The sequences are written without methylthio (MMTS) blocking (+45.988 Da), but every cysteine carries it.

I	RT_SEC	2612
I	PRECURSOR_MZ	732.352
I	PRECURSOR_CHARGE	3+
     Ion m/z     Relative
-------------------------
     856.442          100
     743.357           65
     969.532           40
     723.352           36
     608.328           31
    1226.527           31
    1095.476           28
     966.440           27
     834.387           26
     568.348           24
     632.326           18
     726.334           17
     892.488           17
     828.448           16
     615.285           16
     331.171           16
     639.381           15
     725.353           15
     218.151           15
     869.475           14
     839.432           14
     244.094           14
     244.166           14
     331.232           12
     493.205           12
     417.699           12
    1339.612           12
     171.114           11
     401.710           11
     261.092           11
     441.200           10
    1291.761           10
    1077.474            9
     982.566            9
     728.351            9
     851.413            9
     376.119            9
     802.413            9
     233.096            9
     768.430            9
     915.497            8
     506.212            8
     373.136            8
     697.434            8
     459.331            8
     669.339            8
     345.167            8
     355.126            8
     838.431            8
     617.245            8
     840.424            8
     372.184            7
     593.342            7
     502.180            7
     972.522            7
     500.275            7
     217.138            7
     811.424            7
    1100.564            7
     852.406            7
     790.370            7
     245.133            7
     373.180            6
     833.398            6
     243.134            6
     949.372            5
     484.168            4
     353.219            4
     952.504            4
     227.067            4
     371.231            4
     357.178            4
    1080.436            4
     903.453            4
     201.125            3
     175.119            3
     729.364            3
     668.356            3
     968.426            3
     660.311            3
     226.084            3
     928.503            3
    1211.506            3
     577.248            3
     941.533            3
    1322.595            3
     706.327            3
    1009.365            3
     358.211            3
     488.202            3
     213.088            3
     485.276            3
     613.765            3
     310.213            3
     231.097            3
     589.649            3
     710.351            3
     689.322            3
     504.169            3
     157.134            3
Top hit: KLEEDQIIMEDQN(+0.98)CKLAK
Match probability: 95%
PTMs: deamidation on N13; Intensity explained: 61%; Organism: Mus musculus; Order not fixed by the main ion series: K1-E3, D5-Q6, A17-K18
Labelled peaks:
201.125 y2-NH3
217.138 int. IM-CO
218.151 y2
233.096 int. ME-CO
243.134 int. LE
244.094 int. DQ
245.133 int. IM
261.092 int. ME
331.232 y3
353.219 b3-H2O
355.126 int. EDQ-H2O
357.178 int. DQI
371.231 b3
372.184 b6^2
373.136 int. EDQ
376.119 int. MED
417.699 y7-NH3^2
459.331 y4
500.275 b4
502.180 int. EEDQ
506.212 int. N(+0.98)CKL
608.328 y5
613.765 y10^2
706.327 y6-NH3
723.352 y6
725.353 b6-H2O
728.351 b12-NH3^2
743.357 b6
828.448 a7
834.387 y7-NH3
838.431 b7-H2O
851.413 y7
856.442 b7
941.533 a8
952.504 b8-NH3
966.440 y8
968.426 y16-H2O^2
969.532 b8
1077.474 y9-H2O
1095.476 y9
1100.564 b9
1226.527 y10
1322.595 y11-NH3
1339.612 y11

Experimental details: Taxon: Mus musculus. Conditions of this sample: strain: C2C12; material: myoblast cell protein extract; treatment: biotinylated lnc-GD2H RNA pulldown; extract: streptavidin RNA pulldown, excised gel band. Protein cleavage by trypsin. MS used: Q Exactive.